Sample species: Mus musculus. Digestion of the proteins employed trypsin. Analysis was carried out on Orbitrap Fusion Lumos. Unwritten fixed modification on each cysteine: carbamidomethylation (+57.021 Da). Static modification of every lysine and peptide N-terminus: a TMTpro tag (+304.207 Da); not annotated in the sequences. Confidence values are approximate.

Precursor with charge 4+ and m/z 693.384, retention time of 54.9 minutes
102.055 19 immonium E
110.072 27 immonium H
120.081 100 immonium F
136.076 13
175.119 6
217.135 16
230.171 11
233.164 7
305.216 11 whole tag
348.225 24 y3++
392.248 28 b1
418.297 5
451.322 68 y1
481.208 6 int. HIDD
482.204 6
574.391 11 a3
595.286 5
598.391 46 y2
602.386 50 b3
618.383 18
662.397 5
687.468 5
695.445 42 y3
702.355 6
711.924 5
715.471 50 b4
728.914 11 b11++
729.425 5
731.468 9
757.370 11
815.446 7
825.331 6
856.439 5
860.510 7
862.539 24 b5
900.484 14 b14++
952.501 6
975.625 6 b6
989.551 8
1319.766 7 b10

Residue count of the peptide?
Peptide length = 19 residues.

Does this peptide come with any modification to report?
No modifications to list.

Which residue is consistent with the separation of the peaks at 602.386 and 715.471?
The difference is 113.085, which corresponds to leucine or isoleucine (L/I), residue mass 113.084.

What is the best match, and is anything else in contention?
SPIIFIGTGEHIDDFEPFK (confidence 99%)

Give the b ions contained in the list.
b1, b3, b4, b5, b6, b10, b11 and b14.

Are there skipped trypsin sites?
No.

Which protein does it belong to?
Signal recognition particle subunit SRP54 (Srp54, P14576), residues 268 to 286 (other genes whose proteins hold it: 1).